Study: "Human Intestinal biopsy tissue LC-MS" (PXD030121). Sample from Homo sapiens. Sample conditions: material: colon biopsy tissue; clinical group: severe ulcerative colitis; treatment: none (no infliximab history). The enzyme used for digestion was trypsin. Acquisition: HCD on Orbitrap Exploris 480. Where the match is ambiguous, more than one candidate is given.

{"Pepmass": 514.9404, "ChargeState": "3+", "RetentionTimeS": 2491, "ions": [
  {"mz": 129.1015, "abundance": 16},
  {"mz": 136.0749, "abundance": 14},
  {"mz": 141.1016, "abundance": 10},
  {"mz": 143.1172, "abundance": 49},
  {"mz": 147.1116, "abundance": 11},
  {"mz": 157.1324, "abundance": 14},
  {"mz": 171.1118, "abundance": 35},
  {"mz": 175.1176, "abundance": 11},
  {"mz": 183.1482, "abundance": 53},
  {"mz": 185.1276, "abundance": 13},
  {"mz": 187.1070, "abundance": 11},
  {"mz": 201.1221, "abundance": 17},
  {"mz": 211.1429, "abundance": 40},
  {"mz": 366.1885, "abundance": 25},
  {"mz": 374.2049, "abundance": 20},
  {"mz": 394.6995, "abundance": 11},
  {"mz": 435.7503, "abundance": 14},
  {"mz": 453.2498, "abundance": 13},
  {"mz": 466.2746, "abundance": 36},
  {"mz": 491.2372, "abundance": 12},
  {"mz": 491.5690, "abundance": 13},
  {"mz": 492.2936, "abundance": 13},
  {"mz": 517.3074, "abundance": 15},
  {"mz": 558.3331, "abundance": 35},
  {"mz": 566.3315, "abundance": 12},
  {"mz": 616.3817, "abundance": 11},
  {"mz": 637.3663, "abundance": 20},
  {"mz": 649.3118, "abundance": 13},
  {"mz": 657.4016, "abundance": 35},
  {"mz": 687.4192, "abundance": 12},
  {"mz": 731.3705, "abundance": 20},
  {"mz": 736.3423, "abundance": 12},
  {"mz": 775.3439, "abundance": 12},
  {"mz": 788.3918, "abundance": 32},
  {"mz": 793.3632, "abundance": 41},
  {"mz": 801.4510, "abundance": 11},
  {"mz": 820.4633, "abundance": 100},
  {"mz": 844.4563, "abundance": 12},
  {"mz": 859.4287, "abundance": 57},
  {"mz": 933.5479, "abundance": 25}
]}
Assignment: AGPNLIAIGSSESAQK
Confidence in the match: good, 90%
Modifications: none
Monoisotopic mass: 1541.8049 Da
Mass error: -3.6 ppm
Share of listed intensity explained: 16%
Bonds covered: 7 of 15
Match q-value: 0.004
Protein match: N(G),N(G)-dimethylarginine dimethylaminohydrolase 1 (DDAH1, O94760)
Protein's organism: Homo sapiens
Neutral mass: 1541.799 Da
Order not shown by the fragments: A1-L5, S11-Q15
Fragment matches: [(793.36, "y8"), (637.37, "b7"), (129.10, "y1-18"), (649.31, "y6"), (453.25, "b5"), (566.33, "b6"), (775.34, "y8-18"), (736.34, "y7"), (147.11, "y1")]